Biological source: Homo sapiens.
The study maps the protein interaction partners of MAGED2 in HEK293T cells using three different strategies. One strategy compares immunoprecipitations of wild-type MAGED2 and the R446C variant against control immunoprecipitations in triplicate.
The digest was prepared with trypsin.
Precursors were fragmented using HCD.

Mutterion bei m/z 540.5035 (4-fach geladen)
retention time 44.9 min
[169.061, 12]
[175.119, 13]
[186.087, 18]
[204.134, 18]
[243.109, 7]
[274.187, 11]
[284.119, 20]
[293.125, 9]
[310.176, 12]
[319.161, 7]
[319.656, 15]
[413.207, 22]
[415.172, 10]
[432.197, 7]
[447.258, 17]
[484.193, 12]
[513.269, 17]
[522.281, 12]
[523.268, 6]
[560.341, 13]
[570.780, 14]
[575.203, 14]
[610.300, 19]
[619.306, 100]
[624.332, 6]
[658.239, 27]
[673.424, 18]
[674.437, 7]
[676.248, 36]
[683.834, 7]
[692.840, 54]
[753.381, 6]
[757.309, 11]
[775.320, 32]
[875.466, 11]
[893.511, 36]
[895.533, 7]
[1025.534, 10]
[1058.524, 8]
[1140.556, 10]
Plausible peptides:
1. HGYGC[+57.0215]TVFPDGSKEEGKYK (0.99)
PTMs: carbamidomethylation on C5 | Chemical formula: C95H139N25O31S | Error: +2.7 ppm | Intensity explained: 59% | Protein match: Junctophilin-1 (JPH1, Q9HDC5) | Measured neutral mass: 2157.985 Da
Peak identities:
310.18 y(2)
413.21 y(11)^3
415.17 b(4)
513.27 y(9)^2
570.78 y(10)^2
575.20 b(5)
610.30 y(11)-H2O^2
619.31 y(11)^2
624.33 y(5)
658.24 b(6)-H2O
676.25 b(6)
683.83 y(12)-H2O^2
692.84 y(12)^2
753.38 y(6)
757.31 b(7)-H2O
775.32 b(7)
1025.53 y(9)
1140.56 y(10)